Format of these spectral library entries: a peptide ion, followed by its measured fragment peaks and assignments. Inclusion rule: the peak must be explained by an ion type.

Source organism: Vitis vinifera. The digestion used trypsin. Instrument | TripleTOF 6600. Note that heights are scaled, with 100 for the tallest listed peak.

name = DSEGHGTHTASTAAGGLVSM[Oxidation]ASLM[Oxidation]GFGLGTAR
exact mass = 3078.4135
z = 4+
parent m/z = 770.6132
[120.079, 9] imm F
[175.116, 8] y1
[217.063, 7] int SM[Oxidation]-H2O
[219.078, 6] int M[Oxidation]A
[228.135, 7] int GGL
[235.074, 11] int SM[Oxidation]
[246.155, 8] y2
[306.111, 11] int SM[Oxidation]A
[347.204, 8] y3
[404.226, 36] y4
[452.682, 6] b9-H2O++
[461.685, 6] b9++
[488.205, 7] b10-H2O++
[497.204, 13] b10++
[517.306, 13] y5
[540.720, 10] b11++
[574.327, 45] y6
[582.238, 29] b12-H2O++
[591.247, 9] b12++
[617.753, 23] b13-H2O++
[626.763, 21] b13++
[662.280, 21] b14++
[690.798, 13] b15++
[710.304, 14] b16-H2O++
[719.300, 100] b16++
[721.396, 16] y7
[775.845, 44] b17++
[778.420, 76] y8
[779.412, 22] y8 isotope
[821.305, 7] b8
[825.382, 21] b18++
[859.892, 18] b19-H2O++
[860.383, 10] b19-H2O++ isotope
[861.462, 26] y9-CH4SO
[868.891, 10] b19++
[925.454, 41] y9
[974.535, 15] y10-CH4SO
[1012.450, 10] b22-H2O++
[1038.538, 21] y10
[1061.573, 15] y11-CH4SO
[1062.559, 6] y11-CH4SO isotope
[1125.569, 15] y11
[1132.602, 8] y12-CH4SO
[1196.598, 15] y12
Chance of being right: 99%